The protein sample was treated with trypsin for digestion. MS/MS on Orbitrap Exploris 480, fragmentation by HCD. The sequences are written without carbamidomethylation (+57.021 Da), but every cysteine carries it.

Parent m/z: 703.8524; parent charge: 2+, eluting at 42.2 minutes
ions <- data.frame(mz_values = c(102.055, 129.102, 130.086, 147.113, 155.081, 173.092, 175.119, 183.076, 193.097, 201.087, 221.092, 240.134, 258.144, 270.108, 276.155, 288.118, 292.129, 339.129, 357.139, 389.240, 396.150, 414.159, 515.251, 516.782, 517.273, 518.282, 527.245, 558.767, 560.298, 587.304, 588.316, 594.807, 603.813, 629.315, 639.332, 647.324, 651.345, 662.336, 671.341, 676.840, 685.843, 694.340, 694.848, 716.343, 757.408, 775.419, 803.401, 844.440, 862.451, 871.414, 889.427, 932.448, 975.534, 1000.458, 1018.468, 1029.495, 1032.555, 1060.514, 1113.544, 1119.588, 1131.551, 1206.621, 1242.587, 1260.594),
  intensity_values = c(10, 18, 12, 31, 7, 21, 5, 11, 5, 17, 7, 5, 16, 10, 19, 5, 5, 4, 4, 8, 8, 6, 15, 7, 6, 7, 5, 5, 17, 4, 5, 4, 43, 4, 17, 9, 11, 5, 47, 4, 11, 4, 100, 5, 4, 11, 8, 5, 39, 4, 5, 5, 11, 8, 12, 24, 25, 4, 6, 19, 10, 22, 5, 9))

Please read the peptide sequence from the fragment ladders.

For the precursor at m/z 703.8524 in charge state 2+, the neutral mass is 1405.690 Da.

Start at 19.018 (water plus a proton) and follow the y series from the C-terminus:
y1 147.113: +128.095 = K
y2 276.155: +129.042 = E
y3 389.240: +113.085 = L/I
y4 518.282: +129.042 = E
y5 647.324: +129.042 = E
y6 775.419: +128.095 = K
y7 862.451: +87.032 = S
y8 975.534: +113.083 = L/I
y9 1032.555: +57.021 = G
y10 1119.588: +87.033 = S
y11 1206.621: +87.033 = S
Step from the last y ion to MH+: 200.08 = a gap that could be A + E

b ladder from the N-terminus, baseline proton = 1.007:
b2 201.087: +200.080 = a gap that could be A + E
b3 288.118: +87.031 = S
b? 889.427: +601.309 = a gap of unknown composition
b? 1018.468: +129.041 = E
b? 1131.551: +113.083 = L/I
b? 1260.594: +129.043 = E
From the final b ion to the whole peptide (MH+ minus water): 128.09 = K

The steps fix <200.080>SSGLSKEELEK, where a mass stands for residues that they leave open. L is written for L/I.

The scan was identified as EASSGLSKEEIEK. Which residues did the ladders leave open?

200.080: EA, 200.080 by calculation
Calculated mass 1405.694 Da; observed 1405.690 Da.

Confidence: 0.99
Ion assignments: 147.113 = y1 | 276.155 = y2 | 389.240 = y3 | 518.282 = y4 | 647.324 = y5 | 775.419 = y6 | 862.451 = y7 | 975.534 = y8 | 1032.555 = y9 | 516.782 = y9^2 | 1119.588 = y10 | 560.298 = y10^2 | 1206.621 = y11 | 603.813 = y11^2 | 639.332 = y12^2 | 201.087 = b2 | 288.118 = b3 | 889.427 = b9 | 1018.468 = b10 | 1131.551 = b11 | 1260.594 = b12 | 129.102 = y1-H2O | 130.086 = y1-NH3 | 258.144 = y2-H2O | 629.315 = y5-H2O | 757.408 = y6-H2O | 844.440 = y7-H2O | 594.807 = y11-H2O^2 | 183.076 = b2-H2O | 270.108 = b3-H2O | 357.139 = b4-H2O | 414.159 = b5-H2O | 527.245 = b6-H2O | 871.414 = b9-H2O | 1000.458 = b10-H2O | 1113.544 = b11-H2O | 1242.587 = b12-H2O | 102.055 = a1 | 173.092 = a2 | 694.848 = prec-H2O^2